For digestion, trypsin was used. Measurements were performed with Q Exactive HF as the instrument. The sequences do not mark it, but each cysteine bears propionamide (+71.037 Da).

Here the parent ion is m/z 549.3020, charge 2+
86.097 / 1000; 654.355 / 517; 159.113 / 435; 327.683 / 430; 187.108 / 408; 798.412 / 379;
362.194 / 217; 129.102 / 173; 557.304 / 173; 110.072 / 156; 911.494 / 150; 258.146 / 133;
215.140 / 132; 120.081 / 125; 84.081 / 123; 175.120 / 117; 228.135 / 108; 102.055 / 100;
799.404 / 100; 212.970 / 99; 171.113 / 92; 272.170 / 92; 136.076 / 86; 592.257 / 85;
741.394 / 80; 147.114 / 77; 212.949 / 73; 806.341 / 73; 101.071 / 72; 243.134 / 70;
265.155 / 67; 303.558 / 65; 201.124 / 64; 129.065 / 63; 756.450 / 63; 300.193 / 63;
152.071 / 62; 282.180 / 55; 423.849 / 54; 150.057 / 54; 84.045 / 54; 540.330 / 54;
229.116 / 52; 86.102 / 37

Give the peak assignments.
175.120 = y1 +R | 272.170 = y2 +P | 557.304 = y5 +PTS | 654.355 = y6 +P | 327.683 = y6²⁺ | 741.394 = y7 +S | 798.412 = y8 +G | 911.494 = y9 +L | 187.108 = b2 +SV | 300.193 = b3 +L | 362.194 = y7-H2O²⁺ | 282.180 = b3-H2O | 159.113 = a2 | 171.113 = int. LG | 258.146 = int. LGS | 86.097 = L/I immonium

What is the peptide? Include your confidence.
1) SVLGSPPTSPR: 99%